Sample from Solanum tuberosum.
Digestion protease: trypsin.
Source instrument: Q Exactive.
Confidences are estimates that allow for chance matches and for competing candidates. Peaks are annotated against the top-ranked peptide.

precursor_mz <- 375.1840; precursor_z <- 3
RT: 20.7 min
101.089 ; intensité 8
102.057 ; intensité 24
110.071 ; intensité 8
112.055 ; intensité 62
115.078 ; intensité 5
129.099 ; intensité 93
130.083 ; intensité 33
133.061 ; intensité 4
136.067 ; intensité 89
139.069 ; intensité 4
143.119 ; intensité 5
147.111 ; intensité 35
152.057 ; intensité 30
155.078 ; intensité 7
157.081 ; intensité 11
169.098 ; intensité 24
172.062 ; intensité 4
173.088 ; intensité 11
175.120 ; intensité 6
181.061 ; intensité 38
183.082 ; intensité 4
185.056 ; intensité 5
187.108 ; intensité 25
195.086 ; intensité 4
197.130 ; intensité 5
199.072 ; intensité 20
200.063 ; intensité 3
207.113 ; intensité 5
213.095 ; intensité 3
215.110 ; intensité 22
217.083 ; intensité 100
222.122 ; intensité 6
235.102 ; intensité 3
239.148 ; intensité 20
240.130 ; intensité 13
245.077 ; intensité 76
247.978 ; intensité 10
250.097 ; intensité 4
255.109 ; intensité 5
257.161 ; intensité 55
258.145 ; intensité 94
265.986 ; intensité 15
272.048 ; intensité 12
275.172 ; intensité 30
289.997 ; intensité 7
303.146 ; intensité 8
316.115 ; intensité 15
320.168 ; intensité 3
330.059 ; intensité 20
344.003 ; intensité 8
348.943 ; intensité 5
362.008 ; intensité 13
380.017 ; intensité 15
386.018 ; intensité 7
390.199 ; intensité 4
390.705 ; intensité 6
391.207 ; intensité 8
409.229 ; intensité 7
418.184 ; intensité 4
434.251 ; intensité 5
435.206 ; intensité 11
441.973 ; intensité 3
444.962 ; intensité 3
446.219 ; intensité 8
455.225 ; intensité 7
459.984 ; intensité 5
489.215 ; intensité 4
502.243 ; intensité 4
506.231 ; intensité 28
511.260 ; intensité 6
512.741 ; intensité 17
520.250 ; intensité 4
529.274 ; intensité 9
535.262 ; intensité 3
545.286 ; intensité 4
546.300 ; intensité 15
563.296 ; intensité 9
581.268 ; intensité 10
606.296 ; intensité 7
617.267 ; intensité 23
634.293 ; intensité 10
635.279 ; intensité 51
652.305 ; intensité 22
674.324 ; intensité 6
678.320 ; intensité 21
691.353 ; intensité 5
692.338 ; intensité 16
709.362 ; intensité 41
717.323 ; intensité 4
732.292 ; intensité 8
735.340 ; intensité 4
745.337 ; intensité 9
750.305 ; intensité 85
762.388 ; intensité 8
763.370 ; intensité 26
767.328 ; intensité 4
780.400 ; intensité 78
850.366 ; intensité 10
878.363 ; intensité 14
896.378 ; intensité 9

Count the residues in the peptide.
9 residues.

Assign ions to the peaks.
* 102.057 = E immonium
* 147.111 = y1
* 187.108 = a2
* 257.161 = y2-H2O
* 258.145 = y2-NH3
* 275.172 = y2
* 316.115 = DEA internal
* 390.199 = y3
* 390.705 = y6++
* 391.207 = AYR internal
* 446.219 = y7-H2O++
* 455.225 = y7++
* 489.215 = b8++
* 512.741 = y8++
* 520.250 = EAYR internal
* 529.274 = y4-NH3
* 546.300 = y4
* 691.353 = y5-H2O
* 692.338 = y5-NH3
* 709.362 = y5
* 717.323 = b6-NH3
* 762.388 = y6-H2O
* 763.370 = y6-NH3
* 780.400 = y6

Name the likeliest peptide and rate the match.
VDEAYRDQK [0.99]

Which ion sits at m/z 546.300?
The ion observed at m/z 546.300 is y4. It represents the last 4 residues (RDQK), charge 1+.

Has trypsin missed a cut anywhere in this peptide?
n = 1; after R6.

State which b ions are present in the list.
b8.